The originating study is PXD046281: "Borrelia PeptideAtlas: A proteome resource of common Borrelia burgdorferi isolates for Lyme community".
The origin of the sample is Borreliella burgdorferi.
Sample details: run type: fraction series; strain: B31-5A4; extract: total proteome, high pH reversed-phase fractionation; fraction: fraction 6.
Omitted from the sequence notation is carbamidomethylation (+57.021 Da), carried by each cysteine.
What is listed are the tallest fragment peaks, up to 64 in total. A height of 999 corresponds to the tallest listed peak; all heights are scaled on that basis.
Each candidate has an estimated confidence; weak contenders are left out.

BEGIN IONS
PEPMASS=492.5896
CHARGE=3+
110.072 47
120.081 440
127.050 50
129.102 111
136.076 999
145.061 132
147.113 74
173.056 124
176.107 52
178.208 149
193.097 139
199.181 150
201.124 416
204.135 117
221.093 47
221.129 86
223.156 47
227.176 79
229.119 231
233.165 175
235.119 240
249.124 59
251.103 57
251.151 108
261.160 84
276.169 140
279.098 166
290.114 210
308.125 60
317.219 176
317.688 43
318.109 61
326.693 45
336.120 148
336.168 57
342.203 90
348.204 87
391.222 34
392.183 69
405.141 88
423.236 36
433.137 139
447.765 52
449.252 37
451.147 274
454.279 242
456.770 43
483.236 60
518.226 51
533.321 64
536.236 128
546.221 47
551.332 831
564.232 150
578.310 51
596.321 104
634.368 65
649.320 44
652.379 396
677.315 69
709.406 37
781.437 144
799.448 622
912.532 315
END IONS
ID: N[+0.9840]GYDILFTPHIGK, confident, 99%
Modifications: deamidation on N1
Molecular formula: C69H102N16O20
Precursor error: +0.9 ppm
Intensity explained: 91%
Bond coverage: 11 of 12
Interpreted peaks:
- 136.076: imm Y
- 551.332: y5
- 799.448: y7
- 120.081: imm F
- 201.124: int DI-CO
- 652.379: y6
- 912.532: y8
- 451.147: b4
- 454.279: y4
- 235.119: int PH
- 229.119: int DI
- 317.219: y3
- 233.165: int LF-CO
- 279.098: int YD
- 199.181: int IL-CO
- 564.232: b5
- 336.120: b3
- 781.437: y7-H2O
- 276.169: y5++
- 193.097: int GY-CO
- 433.137: b4-H2O
- 145.061: a2
- 536.236: a5
- 173.056: b2
- 204.135: y2
- 129.102: y1-H2O
- 251.151: int HI
- 342.203: int DIL
- 348.204: int PHI
- 221.129: int FT-CO
- 261.160: int LF
- 227.176: int IL
- 147.113: y1
- 392.183: int YDI
- 677.315: b6
- 634.368: y6-H2O
- 318.109: b3-H2O
- 483.236: int FTPH
- 308.125: a3
- 249.124: int FT
- 336.168: int TPH
- 251.103: int YD-CO
- 447.765: y8-H2O++
- 546.221: b5-H2O
- 221.093: int GY
- 110.072: imm H
- 223.156: int HI-CO
- 326.693: y6++
- 649.320: a6
- 456.770: y8++
- 317.688: y6-H2O++
- 449.252: int TPHI
- 391.222: y7-H2O++